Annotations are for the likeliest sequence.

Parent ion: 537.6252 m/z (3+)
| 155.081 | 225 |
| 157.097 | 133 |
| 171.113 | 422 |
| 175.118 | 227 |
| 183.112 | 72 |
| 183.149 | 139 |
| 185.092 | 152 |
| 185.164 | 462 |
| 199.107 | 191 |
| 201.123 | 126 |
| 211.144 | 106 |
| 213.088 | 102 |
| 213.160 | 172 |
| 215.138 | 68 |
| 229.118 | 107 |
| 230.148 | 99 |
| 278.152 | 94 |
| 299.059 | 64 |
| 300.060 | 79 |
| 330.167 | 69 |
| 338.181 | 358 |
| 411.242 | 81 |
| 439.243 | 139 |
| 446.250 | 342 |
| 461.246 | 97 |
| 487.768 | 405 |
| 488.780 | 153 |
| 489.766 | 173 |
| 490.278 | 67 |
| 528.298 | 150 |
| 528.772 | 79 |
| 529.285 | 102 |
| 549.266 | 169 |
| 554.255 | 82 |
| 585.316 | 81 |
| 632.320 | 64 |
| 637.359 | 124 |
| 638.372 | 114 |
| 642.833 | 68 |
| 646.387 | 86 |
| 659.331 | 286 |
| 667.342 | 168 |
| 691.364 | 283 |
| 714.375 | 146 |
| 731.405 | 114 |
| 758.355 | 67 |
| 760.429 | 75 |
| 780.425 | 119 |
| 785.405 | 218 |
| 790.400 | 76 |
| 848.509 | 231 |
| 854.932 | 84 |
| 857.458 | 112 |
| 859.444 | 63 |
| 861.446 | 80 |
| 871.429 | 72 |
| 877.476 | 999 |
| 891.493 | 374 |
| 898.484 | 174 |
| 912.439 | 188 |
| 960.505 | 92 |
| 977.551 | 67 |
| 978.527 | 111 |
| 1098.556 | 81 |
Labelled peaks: 175.118 [y1+ +R], 490.278 [y4+ +MLA], 714.375 [y6+ +SH], 785.405 [y7+ +A], 898.484 [y8+ +L], 585.316 [y11++ +ASL], 642.833 [y12++ +D], 691.364 [y13++ +P], 461.246 [y13+++], 230.148 [b2+ +KT]
Peptide candidates:
#1 KTPDASLLASHMLAR (good)
Chemical formula: C69H119N21O21S
Mass error: -4.5 ppm
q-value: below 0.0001
Order not shown by the fragments: K1-T2, A5-L7, S10-H11, M12-A14

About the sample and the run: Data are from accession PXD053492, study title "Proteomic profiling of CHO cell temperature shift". Sampled organism(s): Cricetulus griseus. Sample conditions: strain: CHO-K1 (monoclonal antibody producing); material: cells; medium: SFM-II; treatment: 37 °C (no shift). Cleaved with trypsin. The mass spectrometer used was Orbitrap Eclipse, with HCD as the fragmentation method.